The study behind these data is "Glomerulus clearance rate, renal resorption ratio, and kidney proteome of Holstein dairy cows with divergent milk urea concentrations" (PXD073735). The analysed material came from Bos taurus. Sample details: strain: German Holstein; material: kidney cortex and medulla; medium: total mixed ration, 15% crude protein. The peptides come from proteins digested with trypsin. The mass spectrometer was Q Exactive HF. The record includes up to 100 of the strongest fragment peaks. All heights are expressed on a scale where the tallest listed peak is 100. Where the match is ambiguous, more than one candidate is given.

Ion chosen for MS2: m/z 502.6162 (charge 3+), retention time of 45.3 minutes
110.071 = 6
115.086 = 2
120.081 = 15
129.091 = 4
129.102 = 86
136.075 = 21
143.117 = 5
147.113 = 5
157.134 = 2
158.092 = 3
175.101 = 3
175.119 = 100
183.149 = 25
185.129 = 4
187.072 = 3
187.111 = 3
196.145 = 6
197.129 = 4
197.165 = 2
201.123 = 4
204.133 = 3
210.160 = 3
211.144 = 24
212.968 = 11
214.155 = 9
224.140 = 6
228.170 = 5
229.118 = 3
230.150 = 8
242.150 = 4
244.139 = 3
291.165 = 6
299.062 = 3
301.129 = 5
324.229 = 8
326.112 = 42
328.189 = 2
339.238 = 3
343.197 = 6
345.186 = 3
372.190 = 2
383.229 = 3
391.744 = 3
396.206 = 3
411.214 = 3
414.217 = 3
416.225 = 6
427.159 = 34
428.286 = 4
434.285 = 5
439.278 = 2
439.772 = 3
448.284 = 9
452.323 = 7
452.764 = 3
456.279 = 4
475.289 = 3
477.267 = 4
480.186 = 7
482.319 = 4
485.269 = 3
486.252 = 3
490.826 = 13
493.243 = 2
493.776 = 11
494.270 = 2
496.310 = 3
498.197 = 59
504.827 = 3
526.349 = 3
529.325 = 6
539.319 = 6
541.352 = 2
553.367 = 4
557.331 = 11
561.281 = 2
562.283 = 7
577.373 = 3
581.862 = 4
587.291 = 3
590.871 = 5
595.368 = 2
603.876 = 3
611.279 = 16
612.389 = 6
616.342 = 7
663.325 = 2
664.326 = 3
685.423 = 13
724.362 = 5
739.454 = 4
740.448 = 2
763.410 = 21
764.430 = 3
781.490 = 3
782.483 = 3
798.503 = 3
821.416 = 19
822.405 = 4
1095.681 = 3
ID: KVDLTKPLIATC(+47.98)R, probability 90%
Modified residues: trioxidation on C12
Chemical formula: C64H116N18O21S
Precursor error: -1.0 ppm
Intensity explained: 52%
Bond coverage: 11 of 12
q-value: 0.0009
Protein: Thiosulfate sulfurtransferase (TST, P00586)
Position in protein: 237-249
Taxon: Bos taurus
Fragment assignments: 157.134 [internal-IA-CO]; 158.092 [y1-NH3]; 175.119 [y1]; 185.129 [internal-IA]; 201.123 [internal-DL-CO]; 210.160 [b2-H2O]; 211.144 [b2-NH3]; 228.170 [b2]; 229.118 [internal-DL]; 230.150 [internal-TK]; 324.229 [internal-PLI]; 326.112 [y2]; 339.238 [internal-KPL]; 343.197 [b3]; 383.229 [b7-NH3++]; 391.744 [b7++]; 411.214 [y7++]; 427.159 [y3]; 428.286 [a4]; 439.278 [b8-H2O++]; 439.772 [b8-NH3++]; 448.284 [b8++]; 452.323 [internal-KPLI]; 456.279 [b4]; 480.186 [y4-H2O]; 496.310 [b9-NH3++]; 498.197 [y4]; 504.827 [b9++]; 539.319 [b5-H2O]; 557.331 [b5]; 581.862 [b11-H2O++]; 590.871 [b11++]; 611.279 [y5]; 685.423 [b6]; 724.362 [y6]; 782.483 [b7]; 821.416 [y7]